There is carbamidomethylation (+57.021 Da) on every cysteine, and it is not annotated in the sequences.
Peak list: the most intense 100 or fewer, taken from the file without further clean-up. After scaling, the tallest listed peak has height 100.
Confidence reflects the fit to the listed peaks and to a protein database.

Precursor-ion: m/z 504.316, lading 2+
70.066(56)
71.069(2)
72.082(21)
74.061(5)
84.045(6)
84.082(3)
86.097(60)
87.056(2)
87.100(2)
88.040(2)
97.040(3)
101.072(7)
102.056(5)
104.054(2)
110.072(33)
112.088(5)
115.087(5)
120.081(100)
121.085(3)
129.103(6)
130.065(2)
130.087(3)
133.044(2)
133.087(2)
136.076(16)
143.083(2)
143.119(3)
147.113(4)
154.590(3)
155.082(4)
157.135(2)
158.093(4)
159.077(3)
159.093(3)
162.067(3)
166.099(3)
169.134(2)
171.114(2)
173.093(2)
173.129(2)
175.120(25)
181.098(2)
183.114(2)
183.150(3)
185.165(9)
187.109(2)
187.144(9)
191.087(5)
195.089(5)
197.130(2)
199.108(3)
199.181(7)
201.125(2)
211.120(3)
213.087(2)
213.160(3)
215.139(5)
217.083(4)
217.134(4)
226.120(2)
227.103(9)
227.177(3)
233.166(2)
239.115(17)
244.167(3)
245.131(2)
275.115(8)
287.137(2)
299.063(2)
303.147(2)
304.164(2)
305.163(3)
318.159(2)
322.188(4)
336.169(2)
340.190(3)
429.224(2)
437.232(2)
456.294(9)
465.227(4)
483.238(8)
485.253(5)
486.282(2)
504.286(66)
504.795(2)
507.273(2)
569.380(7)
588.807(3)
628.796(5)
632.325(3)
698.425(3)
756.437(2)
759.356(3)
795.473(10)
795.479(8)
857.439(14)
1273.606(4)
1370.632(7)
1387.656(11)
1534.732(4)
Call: VLPELPALR
Match confidence: 95%
Modifications: none; Elemental formula: C47H82N12O12; Calculated mass: 1006.6175 Da; Backbone bonds with an ion: 5 of 8; Neutral mass: 1006.617 Da
Fragment matches: 175.120 [y1 +R], 456.294 [y4 +PAL], 569.380 [y5 +L], 698.425 [y6 +E], 795.473 [y7 +P], 213.160 [b2 +VL], 158.093 [y1-17], 185.165 [a2], 340.190 [internal-LPE], 70.066 [immonium P], 72.082 [immonium V], 84.045 [immonium E-18], 86.097 [immonium L/I], 102.056 [immonium E], 112.088 [immonium R-17], 71.069 [immonium P M+1], 87.100 [immonium L/I M+1]

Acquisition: Sample organism: Streptomyces rimosus subsp. rimosus. Experimental condition: material: cells. The peptides result from digestion with trypsin. Measurements were performed with Q Exactive HF as the instrument. Fragment peaks have been charge-reduced to 1+ wherever their charge could be determined.